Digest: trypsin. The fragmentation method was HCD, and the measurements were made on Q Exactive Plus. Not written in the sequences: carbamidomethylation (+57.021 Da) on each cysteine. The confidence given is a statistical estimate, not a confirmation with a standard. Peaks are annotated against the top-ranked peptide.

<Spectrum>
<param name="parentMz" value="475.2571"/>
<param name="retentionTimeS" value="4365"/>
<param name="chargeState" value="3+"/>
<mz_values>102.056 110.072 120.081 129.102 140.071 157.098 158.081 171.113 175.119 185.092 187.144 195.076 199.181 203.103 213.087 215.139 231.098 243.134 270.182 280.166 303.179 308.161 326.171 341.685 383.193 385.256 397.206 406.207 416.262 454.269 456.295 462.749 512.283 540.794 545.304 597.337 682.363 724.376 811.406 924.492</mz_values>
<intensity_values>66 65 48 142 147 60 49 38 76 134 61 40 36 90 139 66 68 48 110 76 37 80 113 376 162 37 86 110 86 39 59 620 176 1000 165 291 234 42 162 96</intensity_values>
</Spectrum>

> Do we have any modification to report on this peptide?
No, none.

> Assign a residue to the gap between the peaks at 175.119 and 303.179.
Gap: 128.060 | Match: glutamine (Q) | Residue mass: 128.059

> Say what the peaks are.
  102.056 a1
  110.072 imm(H)
  129.102 internal-GV-CO
  157.098 internal-GV
  171.113 internal-LG
  175.119 y1
  187.144 internal-TL-CO
  203.103 a2
  213.087 b2-H2O
  215.139 internal-TL
  231.098 b2
  243.134 internal-LE
  270.182 internal-LGV
  303.179 y2
  326.171 b3-H2O
  341.685 y5^2+
  383.193 b4-H2O
  397.206 y6-H2O^2+
  406.207 y6^2+
  416.262 y3
  462.749 y7^2+
  512.283 y8^2+
  540.794 y9^2+
  545.304 y4
  597.337 y10^2+
  682.363 y5
  811.406 y6
  924.492 y7

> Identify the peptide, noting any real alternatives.
ETLGVLEHELQR [99%]

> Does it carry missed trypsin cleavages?
Zero missed sites.

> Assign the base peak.
m/z 540.794 = y9^2+; the last 9 residues (GVLEHELQR), charge 2+.